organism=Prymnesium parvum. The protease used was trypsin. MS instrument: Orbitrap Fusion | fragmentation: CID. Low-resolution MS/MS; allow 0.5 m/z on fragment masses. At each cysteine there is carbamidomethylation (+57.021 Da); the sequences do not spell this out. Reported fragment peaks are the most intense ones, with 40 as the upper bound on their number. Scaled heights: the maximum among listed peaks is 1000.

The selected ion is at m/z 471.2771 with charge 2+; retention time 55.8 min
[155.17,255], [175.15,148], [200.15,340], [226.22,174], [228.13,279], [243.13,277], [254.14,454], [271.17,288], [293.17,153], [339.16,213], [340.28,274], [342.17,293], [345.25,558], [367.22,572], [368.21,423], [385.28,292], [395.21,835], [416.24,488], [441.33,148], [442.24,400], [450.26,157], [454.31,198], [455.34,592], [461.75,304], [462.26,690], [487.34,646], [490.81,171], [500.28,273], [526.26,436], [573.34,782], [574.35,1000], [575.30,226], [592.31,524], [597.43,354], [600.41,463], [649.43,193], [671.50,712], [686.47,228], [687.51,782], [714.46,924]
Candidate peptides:
1. GGGVALAAGLR, probability 0.99
Chemical formula: C40H72N14O12
Monoisotopic mass: 940.5454 Da
Error: -6.1 ppm
Intensity explained: 36%
Bonds covered: 6 of 10
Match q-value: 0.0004
From protein: Septin-type G domain-containing protein (AB1Y20_023589, A0AB34JH60)
Order not fixed by the main ion series: G1-V4, G9-L10
Matched peaks: 175.15 = y1 | 243.13 = a4 | 271.17 = b4 | 342.17 = b5 | 345.25 = y3 | 416.24 = y4 | 455.34 = b6 | 462.26 = precursor-H2O^2+ | 487.34 = y5 | 526.26 = b7 | 597.43 = b8 | 600.41 = y6 | 671.50 = y7